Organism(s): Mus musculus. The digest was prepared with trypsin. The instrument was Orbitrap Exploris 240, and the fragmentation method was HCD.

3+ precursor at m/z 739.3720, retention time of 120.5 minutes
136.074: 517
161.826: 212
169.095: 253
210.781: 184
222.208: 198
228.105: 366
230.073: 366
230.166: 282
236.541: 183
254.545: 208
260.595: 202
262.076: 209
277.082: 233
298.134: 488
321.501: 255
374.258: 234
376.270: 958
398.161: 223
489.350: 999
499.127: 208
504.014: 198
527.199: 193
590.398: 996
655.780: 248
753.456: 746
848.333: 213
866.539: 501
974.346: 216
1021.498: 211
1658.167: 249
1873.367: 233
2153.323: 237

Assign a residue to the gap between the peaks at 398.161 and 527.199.
Measured gap 129.038 versus residue mass 129.043: a match to glutamate (E).

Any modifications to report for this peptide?
Yes, oxidation on M10 and a TMT 6/10/11-plex tag on K17.

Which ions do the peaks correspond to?
376.270,y1 +K(+229.16)
489.350,y2 +L
590.398,y3 +T
753.456,y4 +Y
866.539,y5 +L
230.073,b2 +DN
398.161,b4 +PA
527.199,b5 +E
848.333,b8 +YAS
169.095,int. PA
277.082,int. M(+15.99)E
298.134,int. PAE
136.074,imm(Y)
230.166,tag ion

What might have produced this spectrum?
* DNPAEYASLM(+15.99)EILYTLK(+229.16) (99%)

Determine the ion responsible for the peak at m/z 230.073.
What appears at m/z 230.073 is b2, namely the first 2 residues (DN), charge 1+.

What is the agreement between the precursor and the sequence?
Theoretical m/z = 739.3835, thus error = -15.5 ppm.

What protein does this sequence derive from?
Conserved oligomeric Golgi complex subunit 7 (Cog7, Q3UM29), residues 538 to 554.